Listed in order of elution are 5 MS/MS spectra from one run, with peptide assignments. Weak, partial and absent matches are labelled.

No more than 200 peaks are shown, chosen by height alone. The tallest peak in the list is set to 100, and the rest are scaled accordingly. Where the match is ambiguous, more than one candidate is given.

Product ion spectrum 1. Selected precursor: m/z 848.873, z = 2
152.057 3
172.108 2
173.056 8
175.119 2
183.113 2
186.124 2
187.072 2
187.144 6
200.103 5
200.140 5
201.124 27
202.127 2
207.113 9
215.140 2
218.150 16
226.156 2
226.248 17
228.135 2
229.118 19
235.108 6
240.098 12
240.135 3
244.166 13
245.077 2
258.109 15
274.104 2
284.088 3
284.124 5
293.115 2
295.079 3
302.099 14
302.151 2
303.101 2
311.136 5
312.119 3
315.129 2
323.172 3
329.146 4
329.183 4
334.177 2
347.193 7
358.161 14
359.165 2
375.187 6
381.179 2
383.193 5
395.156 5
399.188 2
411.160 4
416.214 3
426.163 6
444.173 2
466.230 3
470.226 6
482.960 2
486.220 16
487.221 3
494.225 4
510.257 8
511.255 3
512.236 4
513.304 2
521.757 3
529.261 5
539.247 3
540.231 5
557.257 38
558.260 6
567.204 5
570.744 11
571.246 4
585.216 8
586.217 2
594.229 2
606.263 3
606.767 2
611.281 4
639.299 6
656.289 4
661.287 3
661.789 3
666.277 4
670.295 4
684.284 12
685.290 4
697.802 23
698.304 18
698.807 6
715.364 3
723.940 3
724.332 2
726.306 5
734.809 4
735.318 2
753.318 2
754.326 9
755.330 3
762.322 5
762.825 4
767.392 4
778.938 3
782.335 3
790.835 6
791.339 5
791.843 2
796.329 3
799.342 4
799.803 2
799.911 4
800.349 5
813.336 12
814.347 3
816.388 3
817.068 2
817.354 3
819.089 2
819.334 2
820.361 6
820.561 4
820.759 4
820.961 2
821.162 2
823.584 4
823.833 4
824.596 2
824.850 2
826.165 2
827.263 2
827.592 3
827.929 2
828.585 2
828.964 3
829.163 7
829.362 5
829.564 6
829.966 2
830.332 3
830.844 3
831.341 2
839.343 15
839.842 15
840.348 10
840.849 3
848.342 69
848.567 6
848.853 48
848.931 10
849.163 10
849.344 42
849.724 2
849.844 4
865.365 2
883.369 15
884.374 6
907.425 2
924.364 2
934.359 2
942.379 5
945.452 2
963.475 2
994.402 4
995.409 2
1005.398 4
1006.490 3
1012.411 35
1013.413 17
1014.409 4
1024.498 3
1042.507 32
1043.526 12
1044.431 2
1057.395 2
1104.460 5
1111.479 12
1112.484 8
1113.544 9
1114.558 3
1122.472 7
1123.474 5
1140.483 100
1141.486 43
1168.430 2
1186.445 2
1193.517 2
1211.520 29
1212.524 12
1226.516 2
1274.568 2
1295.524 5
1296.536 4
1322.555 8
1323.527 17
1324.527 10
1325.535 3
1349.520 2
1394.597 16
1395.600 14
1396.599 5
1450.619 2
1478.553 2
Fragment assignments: 244.166 y2, 411.160 y3, 611.281 y5, 726.306 y6, 813.336 y7, 942.379 y8, 1140.483 y10, 570.744 y10++, 1211.520 y11, 606.263 y11++, 670.295 y12++, 734.809 y13++, 229.118 b2, 358.161 b3, 486.220 b4, 557.257 b5, 226.156 y2-H2O, 513.304 y5-H3PO4, 715.364 y7-H3PO4, 924.364 y8-H2O, 945.452 y9-H3PO4, 1042.507 y10-H3PO4, 1122.472 y10-H2O, 521.757 y10-H3PO4++, 1113.544 y11-H3PO4, 1193.517 y11-H2O, 1322.555 y12-NH3, 661.287 y12-H2O++, 1450.619 y13-H2O, 539.247 b5-H2O, 540.231 b5-NH3, 201.124 a2, 529.261 a5, 172.108 internal QA-CO, 200.103 internal QA, 240.098 internal EQ-H2O, 258.109 internal EQ, 311.136 internal EQA-H2O, 329.146 internal EQA, 399.188 internal APTE, 202.127 a2 13C, 359.165 b3 13C, 487.221 b4 13C, 558.260 b5 13C, 571.246 y10++ 13C, 606.767 y11++ 13C, 661.789 y12-H2O++ 13C, 1123.474 y10-H2O 13C, 1141.486 y10 13C, 1212.524 y11 13C
Possible sequences: {"DIEQAPTESDSLS(ph)PK": "very strong, 98%"}
Formula: C67H110N17O32P; Intensity explained: 37%; Stretches of unproven order: D1-I2, P6-T7, S11-L12, P14-K15

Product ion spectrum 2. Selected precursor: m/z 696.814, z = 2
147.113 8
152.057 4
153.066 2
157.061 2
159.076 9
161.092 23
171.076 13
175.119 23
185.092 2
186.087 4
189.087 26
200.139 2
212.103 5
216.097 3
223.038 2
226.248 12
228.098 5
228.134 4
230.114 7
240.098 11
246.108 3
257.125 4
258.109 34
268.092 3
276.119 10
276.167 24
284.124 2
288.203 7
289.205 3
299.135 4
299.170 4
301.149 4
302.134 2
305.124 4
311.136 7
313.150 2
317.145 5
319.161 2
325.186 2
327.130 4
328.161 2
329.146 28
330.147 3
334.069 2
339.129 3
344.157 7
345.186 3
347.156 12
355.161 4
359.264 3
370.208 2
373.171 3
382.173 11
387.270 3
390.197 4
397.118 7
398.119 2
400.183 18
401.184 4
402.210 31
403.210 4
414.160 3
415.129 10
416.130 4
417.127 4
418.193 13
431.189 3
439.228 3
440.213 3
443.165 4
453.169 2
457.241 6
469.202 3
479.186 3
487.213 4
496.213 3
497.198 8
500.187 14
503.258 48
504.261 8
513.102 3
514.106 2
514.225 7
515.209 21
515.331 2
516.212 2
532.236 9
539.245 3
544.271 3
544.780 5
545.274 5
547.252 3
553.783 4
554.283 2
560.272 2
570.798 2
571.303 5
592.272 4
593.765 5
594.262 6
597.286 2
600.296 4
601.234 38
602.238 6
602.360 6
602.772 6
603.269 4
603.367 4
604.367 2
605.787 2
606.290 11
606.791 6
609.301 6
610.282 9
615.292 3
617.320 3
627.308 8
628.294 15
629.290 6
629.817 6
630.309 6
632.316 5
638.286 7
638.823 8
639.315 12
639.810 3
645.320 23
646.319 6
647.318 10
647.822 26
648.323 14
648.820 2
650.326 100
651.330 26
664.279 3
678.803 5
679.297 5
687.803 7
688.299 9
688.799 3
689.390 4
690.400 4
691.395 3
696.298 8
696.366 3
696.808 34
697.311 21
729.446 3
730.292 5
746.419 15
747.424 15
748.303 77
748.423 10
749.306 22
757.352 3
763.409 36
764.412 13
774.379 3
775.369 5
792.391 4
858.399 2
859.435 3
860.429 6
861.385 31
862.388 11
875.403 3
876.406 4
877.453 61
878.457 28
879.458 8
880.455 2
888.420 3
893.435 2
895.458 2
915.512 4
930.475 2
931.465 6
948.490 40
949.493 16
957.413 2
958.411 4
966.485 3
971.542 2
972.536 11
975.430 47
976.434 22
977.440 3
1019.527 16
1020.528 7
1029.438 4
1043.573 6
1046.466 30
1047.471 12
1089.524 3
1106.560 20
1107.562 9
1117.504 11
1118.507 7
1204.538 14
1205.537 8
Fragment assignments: 175.119 y1, 276.167 y2, 443.165 y3, 500.187 y4, 601.234 y5, 748.303 y6, 861.385 y7, 975.430 y8, 1046.466 y9, 1117.504 y10, 1204.538 y11, 602.772 y11++, 189.087 b2, 276.119 b3, 347.156 b4, 418.193 b5, 532.236 b6, 645.320 b7, 792.391 b8, 893.435 b9, 345.186 y3-H3PO4, 402.210 y4-H3PO4, 503.258 y5-H3PO4, 650.326 y6-H3PO4, 730.292 y6-H2O, 763.409 y7-H3PO4, 877.453 y8-H3PO4, 957.413 y8-H2O, 958.411 y8-NH3, 439.228 y8-H3PO4++, 948.490 y9-H3PO4, 1029.438 y9-NH3, 1019.527 y10-H3PO4, 1106.560 y11-H3PO4, 553.783 y11-H3PO4++, 593.765 y11-H2O++, 594.262 y11-NH3++, 171.076 b2-H2O, 258.109 b3-H2O, 329.146 b4-H2O, 400.183 b5-H2O, 514.225 b6-H2O, 515.209 b6-NH3, 627.308 b7-H2O, 628.294 b7-NH3, 774.379 b8-H2O, 775.369 b8-NH3, 876.406 b9-NH3, 161.092 a2, 319.161 a4, 390.197 a5, 647.822 p-H3PO4++, 687.803 p-H2O++, 688.299 p-NH3++, 696.808 p++, 159.076 internal SA, 186.087 internal AN, 200.139 internal NL-CO, 212.103 internal SAA-H2O, 228.098 internal SSA-H2O, 228.134 internal NL, 230.114 internal SAA, 246.108 internal SSA, 257.125 internal AAN, 299.170 internal ANL, 317.145 internal SSAA, 344.157 internal SAAN, 370.208 internal AANL, 330.147 b4-H2O 13C, 401.184 b5-H2O 13C, 403.210 y4-H3PO4 13C, 504.261 y5-H3PO4 13C, 516.212 b6-NH3 13C, 554.283 y11-H3PO4++ 13C, 602.238 y5 13C, 603.269 y11++ 13C, 646.319 b7 13C, 648.323 p-H3PO4++ 13C, 648.820 p-H3PO4++ 13C2, 651.330 y6-H3PO4 13C, 688.799 p-NH3++ 13C, 697.311 p++ 13C, 749.306 y6 13C, 764.412 y7-H3PO4 13C, 862.388 y7 13C, 878.457 y8-H3PO4 13C, 879.458 y8-H3PO4 13C2, 880.455 y8-H3PO4 13C3, 949.493 y9-H3PO4 13C, 976.434 y8 13C, 977.440 y8 13C2, 1020.528 y10-H3PO4 13C, 1047.471 y9 13C, 1107.562 y11-H3PO4 13C, 1118.507 y10 13C, 1205.537 y11 13C
Possible sequences: {"TSSAANLFTGS(ph)TR": "strong, 95%"}
Formula: C54H90N17O24P; Intensity explained: 74%; Stretches of unproven order: T1-S2

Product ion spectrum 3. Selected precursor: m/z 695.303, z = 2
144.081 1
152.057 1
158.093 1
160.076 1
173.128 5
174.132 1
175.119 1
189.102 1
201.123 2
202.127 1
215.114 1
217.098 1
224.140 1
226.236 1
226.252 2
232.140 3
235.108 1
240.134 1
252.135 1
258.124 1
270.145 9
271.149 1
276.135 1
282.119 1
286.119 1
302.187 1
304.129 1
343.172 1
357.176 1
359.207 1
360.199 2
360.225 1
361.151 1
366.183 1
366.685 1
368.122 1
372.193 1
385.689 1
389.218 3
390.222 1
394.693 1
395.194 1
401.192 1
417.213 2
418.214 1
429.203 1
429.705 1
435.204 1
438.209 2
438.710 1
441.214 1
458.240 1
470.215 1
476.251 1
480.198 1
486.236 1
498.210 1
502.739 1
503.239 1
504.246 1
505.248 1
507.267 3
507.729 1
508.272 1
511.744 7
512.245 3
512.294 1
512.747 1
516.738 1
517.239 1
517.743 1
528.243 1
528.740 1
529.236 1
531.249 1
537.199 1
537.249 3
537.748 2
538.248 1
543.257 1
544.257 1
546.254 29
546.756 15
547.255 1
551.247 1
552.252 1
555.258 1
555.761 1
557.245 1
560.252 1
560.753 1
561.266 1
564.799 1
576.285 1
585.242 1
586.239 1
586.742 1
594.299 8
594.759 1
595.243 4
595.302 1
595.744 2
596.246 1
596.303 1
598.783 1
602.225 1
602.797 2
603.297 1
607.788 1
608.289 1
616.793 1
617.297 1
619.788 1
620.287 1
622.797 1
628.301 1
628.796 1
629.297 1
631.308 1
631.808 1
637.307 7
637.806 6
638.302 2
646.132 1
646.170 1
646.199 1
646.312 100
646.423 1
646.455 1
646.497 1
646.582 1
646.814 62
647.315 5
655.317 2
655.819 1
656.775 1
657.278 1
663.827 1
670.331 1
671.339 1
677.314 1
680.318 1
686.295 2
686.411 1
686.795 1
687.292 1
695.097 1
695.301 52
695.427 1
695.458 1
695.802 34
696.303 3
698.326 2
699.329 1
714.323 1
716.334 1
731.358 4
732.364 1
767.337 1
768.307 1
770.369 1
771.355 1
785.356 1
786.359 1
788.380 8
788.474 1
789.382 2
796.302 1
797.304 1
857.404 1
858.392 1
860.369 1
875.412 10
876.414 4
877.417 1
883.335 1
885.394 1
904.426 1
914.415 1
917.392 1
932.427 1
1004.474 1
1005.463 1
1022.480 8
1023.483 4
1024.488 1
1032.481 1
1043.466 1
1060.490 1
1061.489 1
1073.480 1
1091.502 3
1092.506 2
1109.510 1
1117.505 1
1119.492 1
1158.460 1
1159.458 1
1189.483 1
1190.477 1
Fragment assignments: 175.119 y1, 232.140 y2, 360.199 y3, 507.267 y4, 594.299 y5, 731.358 y6, 366.183 y6++, 788.380 y7, 394.693 y7++, 875.412 y8, 438.209 y8++, 1022.480 y9, 511.744 y9++, 1189.483 y10, 595.243 y10++, 201.123 b2, 368.122 b3, 602.225 b5, 796.302 b7, 883.335 b8, 1158.460 b10, 158.093 y1-NH3, 215.114 y2-NH3, 343.172 y3-NH3, 576.285 y5-H2O, 357.176 y6-H2O++, 770.369 y7-H2O, 771.355 y7-NH3, 385.689 y7-H2O++, 857.404 y8-H2O, 858.392 y8-NH3, 429.203 y8-H2O++, 1004.474 y9-H2O, 502.739 y9-H2O++, 1091.502 y10-H3PO4, 546.254 y10-H3PO4++, 602.797 y11-H3PO4++, 270.145 b3-H3PO4, 417.213 b4-H3PO4, 504.246 b5-H3PO4, 561.266 b6-H3PO4, 698.326 b7-H3PO4, 785.356 b8-H3PO4, 932.427 b9-H3PO4, 1060.490 b10-H3PO4, 1117.505 b11-H3PO4, 173.128 a2, 768.307 a7, 646.312 p-H3PO4++, 686.295 p-H2O++, 695.301 p++, 217.098 internal FS-H2O, 235.108 internal FS, 276.135 internal FQ, 282.119 internal SGH, 174.132 a2 13C, 202.127 b2 13C, 271.149 b3-H3PO4 13C, 366.685 y6++ 13C, 395.194 y7++ 13C, 418.214 b4-H3PO4 13C, 429.705 y8-H2O++ 13C, 438.710 y8++ 13C, 503.239 y9-H2O++ 13C, 505.248 b5-H3PO4 13C, 508.272 y4 13C, 512.245 y9++ 13C, 512.747 y9++ 13C2, 546.756 y10-H3PO4++ 13C, 547.255 y10-H3PO4++ 13C2, 595.302 y5 13C, 595.744 y10++ 13C, 596.246 y10++ 13C2, 596.303 y5 13C2, 603.297 y11-H3PO4++ 13C, 686.795 p-H2O++ 13C, 687.292 p-H2O++ 13C2, 695.802 p++ 13C, 696.303 p++ 13C2, 699.329 b7-H3PO4 13C, 732.364 y6 13C, 786.359 b8-H3PO4 13C, 789.382 y7 13C, 797.304 b7 13C, 876.414 y8 13C, 877.417 y8 13C2, 1023.483 y9 13C, 1024.488 y9 13C2, 1061.489 b10-H3PO4 13C, 1092.506 y10-H3PO4 13C, 1159.458 b10 13C, 1190.477 y10 13C
Possible sequences: {"SLS(ph)FSGHSFQGR": "very strong, 99%"}
Formula: C57H85N18O21P; Intensity explained: 73%; Stretches of unproven order: S1-L2

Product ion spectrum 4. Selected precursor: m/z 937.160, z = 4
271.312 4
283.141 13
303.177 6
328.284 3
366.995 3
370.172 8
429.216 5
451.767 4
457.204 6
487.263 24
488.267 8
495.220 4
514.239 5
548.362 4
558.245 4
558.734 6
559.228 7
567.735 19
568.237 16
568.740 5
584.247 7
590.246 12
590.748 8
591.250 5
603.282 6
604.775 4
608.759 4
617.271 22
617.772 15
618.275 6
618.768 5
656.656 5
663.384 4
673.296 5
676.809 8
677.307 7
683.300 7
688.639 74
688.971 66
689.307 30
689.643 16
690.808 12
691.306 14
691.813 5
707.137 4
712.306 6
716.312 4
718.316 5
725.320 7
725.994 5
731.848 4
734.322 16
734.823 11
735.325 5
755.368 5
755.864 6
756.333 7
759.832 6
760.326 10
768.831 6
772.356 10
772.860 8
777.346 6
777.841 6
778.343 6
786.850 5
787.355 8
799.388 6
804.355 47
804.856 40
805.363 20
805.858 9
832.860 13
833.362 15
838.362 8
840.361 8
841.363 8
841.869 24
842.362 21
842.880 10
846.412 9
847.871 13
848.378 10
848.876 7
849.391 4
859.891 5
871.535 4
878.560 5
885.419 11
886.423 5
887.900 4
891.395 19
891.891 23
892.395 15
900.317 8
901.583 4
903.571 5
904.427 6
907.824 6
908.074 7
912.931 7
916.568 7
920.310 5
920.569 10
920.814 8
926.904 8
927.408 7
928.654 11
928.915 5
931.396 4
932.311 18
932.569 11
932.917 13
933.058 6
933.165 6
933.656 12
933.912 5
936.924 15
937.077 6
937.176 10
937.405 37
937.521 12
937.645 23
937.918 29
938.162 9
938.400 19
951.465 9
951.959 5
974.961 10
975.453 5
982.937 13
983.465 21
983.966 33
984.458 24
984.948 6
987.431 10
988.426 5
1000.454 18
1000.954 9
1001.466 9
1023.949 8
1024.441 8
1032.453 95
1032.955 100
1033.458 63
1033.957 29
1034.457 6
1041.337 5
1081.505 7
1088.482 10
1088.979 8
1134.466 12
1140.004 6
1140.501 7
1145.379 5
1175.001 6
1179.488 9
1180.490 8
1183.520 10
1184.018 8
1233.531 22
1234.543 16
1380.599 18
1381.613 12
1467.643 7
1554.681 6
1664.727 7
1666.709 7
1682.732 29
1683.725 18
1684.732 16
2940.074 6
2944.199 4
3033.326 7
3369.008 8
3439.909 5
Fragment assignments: 303.177 y2, 487.263 y4, 1179.488 y10, 590.246 y10++, 804.355 y14++, 847.871 y15++, 891.395 y16++, 926.904 y17++, 1032.453 y19++, 688.639 y19+++, 1140.004 y21++, 760.326 y21+++, 1183.520 y22++, 838.362 y23+++, 584.247 b6, 712.306 b7, 840.361 b8, 987.431 b9, 1134.466 b10, 567.735 b10++, 1233.531 b11, 617.271 b11++, 1380.599 b12, 690.808 b12++, 1467.643 b13, 734.322 b13++, 1554.681 b14, 1682.732 b15, 841.869 b15++, 982.937 b18++, 1081.505 y10-H3PO4, 558.245 y10-CH4SO++, 755.368 y14-H3PO4++, 772.356 y14-CH4SO++, 983.465 y19-H3PO4++, 1000.454 y19-CH4SO++, 1023.949 y19-NH3++, 1175.001 y22-NH3++, 558.734 b10-H2O++, 559.228 b10-NH3++, 608.759 b11-NH3++, 725.320 b13-H2O++, 768.831 b14-H2O++, 1664.727 b15-H2O, 832.860 b15-H2O++, 932.917 p-NH3++++, 283.141 internal PNA, 370.172 internal PNAS, 457.204 internal PNASS, 488.267 y4 13C, 568.237 b10++ 13C, 568.740 b10++ 13C2, 590.748 y10++ 13C, 591.250 y10++ 13C2, 617.772 b11++ 13C, 618.275 b11++ 13C2, 688.971 y19+++ 13C, 689.307 y19+++ 13C2, 689.643 y19+++ 13C3, 691.306 b12++ 13C, 691.813 b12++ 13C2, 734.823 b13++ 13C, 735.325 b13++ 13C2, 755.864 y14-H3PO4++ 13C, 772.860 y14-CH4SO++ 13C, 804.856 y14++ 13C, 805.363 y14++ 13C2, 805.858 y14++ 13C3, 833.362 b15-H2O++ 13C, 841.363 b8 13C, 848.378 y15++ 13C, 848.876 y15++ 13C2, 891.891 y16++ 13C, 892.395 y16++ 13C2, 927.408 y17++ 13C, 933.165 p-NH3++++ 13C, 983.966 y19-H3PO4++ 13C, 1000.954 y19-CH4SO++ 13C, 1032.955 y19++ 13C, 1033.458 y19++ 13C2, 1033.957 y19++ 13C3, 1140.501 y21++ 13C, 1180.490 y10 13C, 1184.018 y22++ 13C, 1234.543 b11 13C, 1381.613 b12 13C, 1683.725 b15 13C, 1684.732 b15 13C2
Possible sequences: {"SSSQGHQQFM(ox)VFSSQPNASSPPPHPPM(ox)PSS(ph)PSQR": "moderate, 70%", "SSSQGHQQFM(ox)VFSSQPNASSPPPHPPM(ox)PS(ph)SPSQR": "very weak, 25%"}
Organism: Arabidopsis thaliana

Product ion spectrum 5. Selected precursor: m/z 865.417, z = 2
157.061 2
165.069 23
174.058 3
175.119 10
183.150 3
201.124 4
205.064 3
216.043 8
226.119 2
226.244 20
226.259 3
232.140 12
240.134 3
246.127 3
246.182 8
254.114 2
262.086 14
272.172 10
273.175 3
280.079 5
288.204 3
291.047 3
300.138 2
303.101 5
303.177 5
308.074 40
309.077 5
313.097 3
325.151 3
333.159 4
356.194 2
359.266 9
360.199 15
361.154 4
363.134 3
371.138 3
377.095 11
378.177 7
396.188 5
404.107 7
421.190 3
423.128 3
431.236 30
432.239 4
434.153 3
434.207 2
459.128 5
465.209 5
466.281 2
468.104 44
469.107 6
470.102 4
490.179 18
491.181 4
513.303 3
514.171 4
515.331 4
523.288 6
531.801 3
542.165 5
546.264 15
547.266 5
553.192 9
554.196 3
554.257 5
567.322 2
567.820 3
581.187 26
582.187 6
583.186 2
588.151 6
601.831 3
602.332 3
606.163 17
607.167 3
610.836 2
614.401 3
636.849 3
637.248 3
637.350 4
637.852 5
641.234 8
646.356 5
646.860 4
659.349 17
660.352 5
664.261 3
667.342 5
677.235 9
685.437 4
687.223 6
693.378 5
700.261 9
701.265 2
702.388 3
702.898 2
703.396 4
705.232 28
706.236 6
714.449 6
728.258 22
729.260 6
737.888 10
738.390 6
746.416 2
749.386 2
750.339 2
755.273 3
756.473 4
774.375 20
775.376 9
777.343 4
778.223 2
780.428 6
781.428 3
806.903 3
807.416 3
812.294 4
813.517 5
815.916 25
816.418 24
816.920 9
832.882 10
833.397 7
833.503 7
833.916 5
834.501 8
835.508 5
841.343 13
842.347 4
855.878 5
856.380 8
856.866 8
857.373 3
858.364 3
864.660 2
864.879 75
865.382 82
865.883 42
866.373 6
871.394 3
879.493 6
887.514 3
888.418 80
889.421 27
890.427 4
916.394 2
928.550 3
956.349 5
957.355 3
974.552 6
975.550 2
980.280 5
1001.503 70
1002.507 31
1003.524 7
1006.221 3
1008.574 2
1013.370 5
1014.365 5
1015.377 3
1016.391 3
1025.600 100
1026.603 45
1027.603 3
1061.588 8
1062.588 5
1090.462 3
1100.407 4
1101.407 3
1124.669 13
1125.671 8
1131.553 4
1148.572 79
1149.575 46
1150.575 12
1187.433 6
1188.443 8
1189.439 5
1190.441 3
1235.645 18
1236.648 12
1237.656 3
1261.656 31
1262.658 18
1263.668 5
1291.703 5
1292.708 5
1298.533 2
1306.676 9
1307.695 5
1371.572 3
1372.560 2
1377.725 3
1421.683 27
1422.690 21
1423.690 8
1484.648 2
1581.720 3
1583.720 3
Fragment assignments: 246.182 y2, 359.266 y3, 714.449 y6, 813.517 y7, 928.550 y8, 1025.600 y9, 513.303 y9++, 1124.669 y10, 693.378 y13++, 459.128 b4, 606.163 b5, 705.232 b6, 1371.572 b12, 1484.648 b13, 1583.720 b14, 1008.574 y9-NH3, 361.154 b4-H3PO4, 542.165 b5-CH4SO, 588.151 b5-H2O, 641.234 b6-CH4SO, 687.223 b6-H2O, 677.235 a6, 607.167 b5 13C, 706.236 b6 13C, 1026.603 y9 13C, 1027.603 y9 13C2, 1125.671 y10 13C
Possible sequences: {"YT(ph)GGM(ox)VPDVNQIIVK": "moderate, 70%", "Y(ph)TGGM(ox)VPDVNQIIVK": "very weak, 30%"}
Looks chimeric with: M(ox)C(cam)C(cam)LFINDLDAGAGR (2+, m/z 864.88): 175.119 y1, 232.140 y2, 303.177 y3, 308.074 b2, 360.199 y4, 431.236 y5, 468.104 b3, 546.264 y6, 581.187 b4, 659.349 y7, 728.258 b5, 774.375 y8, 841.343 b6, 888.418 y9, 1001.503 y10, 1148.572 y11, 1261.656 y12, 1421.683 y13, 1581.720 y14

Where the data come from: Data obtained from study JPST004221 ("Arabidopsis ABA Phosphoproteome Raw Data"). Sample: Arabidopsis thaliana. The sample: strain: Col-0; genotype: wild type; material: shoot; treatment: abscisic acid (ABA); dose: 50 µM; time: 90 min; extract: phosphopeptide enrichment (HAMMOC). Peptides were generated by digestion with trypsin. Which instrument and fragmentation? Q Exactive and HCD.